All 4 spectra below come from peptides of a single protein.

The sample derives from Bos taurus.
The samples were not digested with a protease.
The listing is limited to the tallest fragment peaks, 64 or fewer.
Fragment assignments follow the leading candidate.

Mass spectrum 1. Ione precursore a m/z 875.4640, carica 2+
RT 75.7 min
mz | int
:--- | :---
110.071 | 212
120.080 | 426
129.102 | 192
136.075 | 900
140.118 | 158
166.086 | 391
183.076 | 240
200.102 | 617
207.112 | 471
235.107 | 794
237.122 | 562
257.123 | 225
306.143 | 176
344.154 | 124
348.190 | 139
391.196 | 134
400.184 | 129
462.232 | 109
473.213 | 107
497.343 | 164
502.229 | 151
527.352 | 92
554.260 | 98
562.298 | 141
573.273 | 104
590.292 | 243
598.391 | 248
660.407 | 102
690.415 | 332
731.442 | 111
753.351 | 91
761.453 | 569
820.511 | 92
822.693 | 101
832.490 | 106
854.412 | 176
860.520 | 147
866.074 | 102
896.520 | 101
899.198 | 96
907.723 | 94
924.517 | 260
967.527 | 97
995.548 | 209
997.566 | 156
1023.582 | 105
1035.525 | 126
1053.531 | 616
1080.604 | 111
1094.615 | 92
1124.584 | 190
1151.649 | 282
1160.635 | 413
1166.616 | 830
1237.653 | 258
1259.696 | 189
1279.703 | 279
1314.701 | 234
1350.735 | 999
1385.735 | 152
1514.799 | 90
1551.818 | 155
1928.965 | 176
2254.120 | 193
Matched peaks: 166.086 [y1 +F]; 237.122 [y2 +A]; 400.184 [y3 +Y]; 896.520 [y8]; 997.566 [y9 +T]; 1160.635 [y10 +Y]; 1259.696 [y11 +V]; 200.102 [b2 +AQ]; 257.123 [b3 +G]; 344.154 [b4 +S]; 590.292 [b6 +FV]; 753.351 [b7 +Y]; 1053.531 [b10 +TKA]; 1166.616 [b11 +L]; 1279.703 [b12 +L]; 1350.735 [b13 +A]; 183.076 [b2-NH3]; 473.213 [b5-H2O]; 1035.525 [b10-H2O]; 562.298 [a6]; 207.112 [int(SF-CO)]; 235.107 [int(SF)]; 306.143 [int(AYA)]; 348.190 [int(LAY)]; 391.196 [int(GSFV)]; 120.080 [imm. F]; 136.075 [imm. Y]
Ranking:
- AQGSFVYTKALLAYAF, probability 99%

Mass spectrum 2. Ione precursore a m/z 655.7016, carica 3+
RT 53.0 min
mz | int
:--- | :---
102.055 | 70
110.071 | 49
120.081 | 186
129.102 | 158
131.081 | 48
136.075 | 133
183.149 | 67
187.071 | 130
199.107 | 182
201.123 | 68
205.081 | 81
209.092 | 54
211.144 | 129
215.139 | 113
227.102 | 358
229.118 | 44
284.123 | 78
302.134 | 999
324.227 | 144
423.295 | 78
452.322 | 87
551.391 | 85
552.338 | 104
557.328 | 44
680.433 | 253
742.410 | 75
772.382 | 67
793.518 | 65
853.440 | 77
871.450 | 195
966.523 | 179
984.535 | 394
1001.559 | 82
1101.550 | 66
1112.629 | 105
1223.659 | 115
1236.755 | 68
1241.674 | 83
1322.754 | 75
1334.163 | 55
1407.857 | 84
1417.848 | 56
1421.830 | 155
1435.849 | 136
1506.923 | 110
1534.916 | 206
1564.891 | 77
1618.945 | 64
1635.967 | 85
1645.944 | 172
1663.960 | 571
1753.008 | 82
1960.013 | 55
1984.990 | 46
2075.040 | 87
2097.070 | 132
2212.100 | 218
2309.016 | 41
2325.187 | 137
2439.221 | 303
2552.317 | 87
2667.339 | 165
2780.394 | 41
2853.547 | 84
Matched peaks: 205.081 [y2 +EG]; 302.134 [y3 +P]; 772.382 [b7]; 871.450 [b8 +V]; 984.535 [b9 +I]; 1112.629 [b10 +K]; 1322.754 [b12 +PL]; 1435.849 [b13 +L]; 1534.916 [b14 +V]; 1663.960 [b15 +E]; 187.071 [y2-H2O]; 284.123 [y3-H2O]; 853.440 [b8-H2O]; 966.523 [b9-H2O]; 1417.848 [b13-H2O]; 1645.944 [b15-H2O]; 102.055 [a1]; 215.139 [a2]; 1407.857 [a13]; 1506.923 [a14]; 1635.967 [a15]; 183.149 [int(PL-CO)]; 199.107 [int(EP-CO)]; 201.123 [int(TV)]; 209.092 [int(EP-H2O)]; 211.144 [int(PL)]; 227.102 [int(EP)]; 229.118 [int(VE)]; 324.227 [int(PLL)]; 423.295 [int(PLLV)]; 452.322 [int(IKPL)]; 552.338 [int(PLLVE)]
Ranking:
- EIGQKDTVIKPLLVEPEG, probability 99%

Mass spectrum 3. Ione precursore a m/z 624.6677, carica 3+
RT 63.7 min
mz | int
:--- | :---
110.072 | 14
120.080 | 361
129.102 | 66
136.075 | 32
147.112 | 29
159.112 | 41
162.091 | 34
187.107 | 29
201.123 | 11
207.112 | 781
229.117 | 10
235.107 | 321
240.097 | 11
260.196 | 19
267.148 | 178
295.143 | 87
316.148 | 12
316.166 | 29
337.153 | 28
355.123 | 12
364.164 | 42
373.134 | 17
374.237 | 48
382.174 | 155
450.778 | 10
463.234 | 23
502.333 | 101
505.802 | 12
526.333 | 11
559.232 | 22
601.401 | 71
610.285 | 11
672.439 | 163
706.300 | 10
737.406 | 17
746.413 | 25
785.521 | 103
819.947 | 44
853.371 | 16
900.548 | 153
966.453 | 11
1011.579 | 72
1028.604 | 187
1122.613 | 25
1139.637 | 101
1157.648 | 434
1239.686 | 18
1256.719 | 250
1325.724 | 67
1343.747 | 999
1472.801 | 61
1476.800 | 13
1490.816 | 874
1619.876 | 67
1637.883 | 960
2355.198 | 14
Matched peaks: 147.112 [y1 +K]; 260.196 [y2 +L]; 374.237 [y3 +N]; 502.333 [y4 +K]; 601.401 [y5 +V]; 672.439 [y6 +A]; 785.521 [y7 +I]; 900.548 [y8 +D]; 450.778 [y8++]; 1028.604 [y9 +Q]; 1157.648 [y10 +E]; 1256.719 [y11 +V]; 1343.747 [y12 +S]; 1490.816 [y13 +F]; 1637.883 [y14 +F]; 235.107 [b2 +SF]; 382.174 [b3 +F]; 129.102 [y1-H2O]; 1011.579 [y9-NH3]; 505.802 [y9-H2O++]; 1139.637 [y10-H2O]; 1239.686 [y11-NH3]; 1472.801 [y13-H2O]; 1619.876 [y14-H2O]; 364.164 [b3-H2O]; 207.112 [a2]; 159.112 [int(SV-CO)]; 187.107 [int(SV)]; 201.123 [int(VE-CO)]; 229.117 [int(VE)]; 267.148 [int(FF-CO)]; 295.143 [int(FF)]; 316.148 [int(SVE)]; 355.123 [int(EQD-H2O)]; 373.134 [int(EQD)]; 120.080 [imm. F]
Ranking:
- SFFFSVEQDIAVKNLK, probability 99%

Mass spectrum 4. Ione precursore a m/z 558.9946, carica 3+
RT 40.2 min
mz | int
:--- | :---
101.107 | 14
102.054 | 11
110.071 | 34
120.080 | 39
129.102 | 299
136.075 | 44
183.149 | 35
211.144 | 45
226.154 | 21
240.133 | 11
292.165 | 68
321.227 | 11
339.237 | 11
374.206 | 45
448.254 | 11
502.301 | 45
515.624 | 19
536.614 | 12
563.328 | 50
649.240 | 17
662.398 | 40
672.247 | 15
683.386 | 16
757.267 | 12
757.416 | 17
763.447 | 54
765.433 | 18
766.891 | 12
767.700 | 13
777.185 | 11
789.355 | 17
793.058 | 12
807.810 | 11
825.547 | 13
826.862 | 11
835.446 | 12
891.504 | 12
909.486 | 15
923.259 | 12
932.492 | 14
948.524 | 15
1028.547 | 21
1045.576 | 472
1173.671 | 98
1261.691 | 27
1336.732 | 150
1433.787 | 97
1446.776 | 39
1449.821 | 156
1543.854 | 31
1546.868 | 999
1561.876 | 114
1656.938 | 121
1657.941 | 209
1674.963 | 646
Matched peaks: 563.328 [y4]; 662.398 [y5 +V]; 763.447 [y6 +T]; 891.504 [y7 +Q]; 948.524 [y8 +G]; 1045.576 [y9 +P]; 1173.671 [y10 +K]; 1336.732 [y11 +Y]; 1449.821 [y12 +I]; 1546.868 [y13 +P]; 226.154 [b2 +KP]; 339.237 [b3 +I]; 502.301 [b4 +Y]; 1028.547 [y9-NH3]; 765.433 [y13-NH3++]; 321.227 [b3-H2O]; 448.254 [b8-NH3++]; 101.107 [a1]; 1674.963 [precursor]; 183.149 [int(PI-CO)]; 211.144 [int(PI)]; 292.165 [int(YK)]; 374.206 [int(PIY)]; 120.080 [imm. F]; 136.075 [imm. Y]
Ranking:
- KPIYKPGQTVQFRI, probability 99%

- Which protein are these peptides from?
  Pregnancy zone protein (LOC506828, F1MJK3).

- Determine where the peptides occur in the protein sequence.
  KPIYKPGQTVQFRI (130-143), EIGQKDTVIKPLLVEPEG (907-924), AQGSFVYTKALLAYAF (1153-1168), SFFFSVEQDIAVKNLK (1443-1458).

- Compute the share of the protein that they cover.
  Covered: 64 of 1491 residues = 4%.